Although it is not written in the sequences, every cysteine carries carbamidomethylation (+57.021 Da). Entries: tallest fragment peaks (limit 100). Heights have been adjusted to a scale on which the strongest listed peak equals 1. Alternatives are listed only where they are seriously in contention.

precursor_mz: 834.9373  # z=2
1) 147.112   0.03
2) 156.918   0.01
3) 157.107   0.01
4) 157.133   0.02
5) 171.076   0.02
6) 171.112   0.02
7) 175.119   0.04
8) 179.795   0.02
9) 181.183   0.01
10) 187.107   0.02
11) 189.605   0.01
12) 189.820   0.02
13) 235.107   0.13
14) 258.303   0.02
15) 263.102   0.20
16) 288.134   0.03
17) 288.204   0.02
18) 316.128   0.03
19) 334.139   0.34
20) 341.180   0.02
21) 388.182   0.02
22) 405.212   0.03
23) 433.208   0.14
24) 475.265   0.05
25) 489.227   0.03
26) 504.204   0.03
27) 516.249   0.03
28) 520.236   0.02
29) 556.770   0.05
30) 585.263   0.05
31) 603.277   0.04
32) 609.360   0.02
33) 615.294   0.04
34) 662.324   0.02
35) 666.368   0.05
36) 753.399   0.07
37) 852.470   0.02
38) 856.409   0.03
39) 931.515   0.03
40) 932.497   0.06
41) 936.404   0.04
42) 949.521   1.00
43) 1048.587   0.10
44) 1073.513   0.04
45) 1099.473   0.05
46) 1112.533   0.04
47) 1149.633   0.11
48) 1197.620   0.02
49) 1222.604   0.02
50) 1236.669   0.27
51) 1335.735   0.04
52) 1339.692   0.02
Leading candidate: DFAVSTVPVSGPSHLR
Confidence: 99%
Formula: C74H117N21O23; Calculated mass: 1667.8631 Da; Protein match: Putative hydrolase DDAH2 (DDAH2, O95865); Protein positions: 158-173; Species: Homo sapiens; Stretches of unproven order: D1-F2, G11-H14
Ion assignments:
157.107 y1-H2O
171.112 int. AV
175.119 y1
187.107 int. VS
235.107 a2
263.102 b2
288.204 y2
316.128 b3-H2O
334.139 b3
341.180 int. PVSG
405.212 a4
433.208 b4
475.265 y9++
520.236 b5
603.277 b6-H2O
666.368 y6
753.399 y7
852.470 y8
931.515 y9-H2O
932.497 y9-NH3
949.521 y9
1048.587 y10
1149.633 y11
1236.669 y12
1335.735 y13

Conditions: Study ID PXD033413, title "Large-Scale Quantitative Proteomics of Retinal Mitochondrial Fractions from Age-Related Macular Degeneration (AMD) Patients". The material is from Homo sapiens. Sample details: material: retinal pigment epithelium, organelle-enriched fraction; clinical group: early AMD (Minnesota Grading System stage 2). Proteolysis: trypsin. MS instrument: Orbitrap Fusion Lumos.